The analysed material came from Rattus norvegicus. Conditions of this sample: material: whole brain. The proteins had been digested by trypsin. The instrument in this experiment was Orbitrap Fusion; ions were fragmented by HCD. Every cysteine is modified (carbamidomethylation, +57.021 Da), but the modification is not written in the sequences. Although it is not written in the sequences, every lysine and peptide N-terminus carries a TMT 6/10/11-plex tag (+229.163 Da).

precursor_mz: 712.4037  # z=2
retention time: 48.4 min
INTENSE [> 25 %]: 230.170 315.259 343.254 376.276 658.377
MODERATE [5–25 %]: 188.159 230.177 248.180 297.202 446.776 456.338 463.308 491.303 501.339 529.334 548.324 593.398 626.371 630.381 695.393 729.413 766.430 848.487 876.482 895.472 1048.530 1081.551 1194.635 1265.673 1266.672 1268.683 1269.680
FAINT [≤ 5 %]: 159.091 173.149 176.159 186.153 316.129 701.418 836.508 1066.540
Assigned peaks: 376.276 -> y1+ +K, 491.303 -> y2+ +D, 548.324 -> y3+ +G, 695.393 -> y4+ +F, 766.430 -> y5+ +A, 895.472 -> y6+ +E, 1081.551 -> y7+ +W, 343.254 -> b1+ +L, 529.334 -> b2+ +W, 658.377 -> b3+ +E, 729.413 -> b4+ +A, 876.482 -> b5+ +F, 1048.530 -> b7+ +GD, 315.259 -> a1+, 501.339 -> a2+, 630.381 -> a3+, 701.418 -> a4+, 848.487 -> a5+, 316.129 -> internal-WE, 159.091 -> immonium W, 230.170 -> tag ion
Peptide: LWEAFGDK
Certainty: 0.99
Mods: only the fixed ones | Calculated mass: 1422.7913 Da | Error: +1.1 ppm | Backbone bonds with an ion: 7 of 7 | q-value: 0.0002